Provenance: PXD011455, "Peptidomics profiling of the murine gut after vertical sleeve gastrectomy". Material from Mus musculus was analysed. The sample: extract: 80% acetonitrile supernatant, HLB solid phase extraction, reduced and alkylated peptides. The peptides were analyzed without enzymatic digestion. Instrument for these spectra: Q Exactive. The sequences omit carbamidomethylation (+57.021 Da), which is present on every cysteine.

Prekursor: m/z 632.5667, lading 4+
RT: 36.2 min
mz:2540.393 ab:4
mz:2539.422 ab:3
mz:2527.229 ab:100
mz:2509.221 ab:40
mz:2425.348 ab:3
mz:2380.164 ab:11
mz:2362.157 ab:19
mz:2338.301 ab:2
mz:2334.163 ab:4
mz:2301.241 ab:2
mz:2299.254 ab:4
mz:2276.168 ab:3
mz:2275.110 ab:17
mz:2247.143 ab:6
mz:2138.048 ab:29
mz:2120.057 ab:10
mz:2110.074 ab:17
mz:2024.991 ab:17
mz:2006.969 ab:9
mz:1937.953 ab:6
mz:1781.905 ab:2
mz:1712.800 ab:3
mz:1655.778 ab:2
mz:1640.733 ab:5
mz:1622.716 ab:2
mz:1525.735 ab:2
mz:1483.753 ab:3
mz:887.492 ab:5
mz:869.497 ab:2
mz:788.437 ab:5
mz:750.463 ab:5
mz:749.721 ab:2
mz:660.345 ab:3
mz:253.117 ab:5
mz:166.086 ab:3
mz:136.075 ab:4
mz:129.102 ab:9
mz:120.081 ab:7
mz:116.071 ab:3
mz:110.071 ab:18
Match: LFRGGEKVGEHNGGRDLDSLHSF - strong
Theoretical neutral mass: 2526.2364 Da | Error: +0.5 ppm | Bond coverage: 8 of 22 | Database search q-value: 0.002 | Organism: Mus musculus | Residues whose order the peaks leave open: L1-E6, G9-D18
Annotation: [(110.071, "imm(H)"), (120.081, "imm(F)"), (166.086, "y1"), (253.117, "y2"), (660.345, "b6"), (788.437, "b7"), (869.497, "b8-H2O"), (1622.716, "y15-H2O"), (1640.733, "y15"), (1937.953, "b18"), (2006.969, "b19-H2O"), (2024.991, "b19"), (2110.074, "a20"), (2120.057, "b20-H2O"), (2138.048, "b20"), (2275.110, "b21"), (2334.163, "a22"), (2362.157, "b22"), (2527.229, "parent")]